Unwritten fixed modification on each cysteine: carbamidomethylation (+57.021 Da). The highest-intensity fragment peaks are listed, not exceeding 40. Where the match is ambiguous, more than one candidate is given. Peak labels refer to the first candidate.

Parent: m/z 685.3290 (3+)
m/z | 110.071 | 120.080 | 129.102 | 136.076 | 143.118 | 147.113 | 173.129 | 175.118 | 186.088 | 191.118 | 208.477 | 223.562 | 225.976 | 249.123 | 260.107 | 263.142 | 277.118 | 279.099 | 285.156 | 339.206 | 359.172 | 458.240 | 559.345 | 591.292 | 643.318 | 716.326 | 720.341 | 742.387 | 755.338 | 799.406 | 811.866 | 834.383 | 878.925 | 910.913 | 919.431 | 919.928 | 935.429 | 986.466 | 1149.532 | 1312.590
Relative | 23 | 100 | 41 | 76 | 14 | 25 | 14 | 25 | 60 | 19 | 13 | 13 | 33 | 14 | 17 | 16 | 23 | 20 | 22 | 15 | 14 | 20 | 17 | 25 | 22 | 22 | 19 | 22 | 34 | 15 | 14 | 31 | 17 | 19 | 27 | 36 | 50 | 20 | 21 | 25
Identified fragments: 147.113 -> y1; 591.292 -> y5; 720.341 -> y6; 834.383 -> y7; 935.429 -> y8; 1149.532 -> y10; 1312.590 -> y11; 186.088 -> b2; 285.156 -> b3; 643.318 -> b6; 742.387 -> b7; 129.102 -> y1-H2O; 359.172 -> internal-VVC; 458.240 -> internal-VVCV; 136.076 -> imm Y
Rank 1: ANVVCVVYDVTNEDTIDK (confidence 99%)
Modifications: only the fixed ones; Mass error: -1.1 ppm; Explained intensity: 45%; Cleavages seen: 10 of 17; Observed mass: 2052.965 Da

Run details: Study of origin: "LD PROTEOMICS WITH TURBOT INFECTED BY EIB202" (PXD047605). The sample was prepared from Scophthalmus maximus. Sample details: material: liver lipid droplets; time: 48 hours post-injection; treatment: PBS injection (control). Enzyme: trypsin. Instrument: Q Exactive HF, HCD.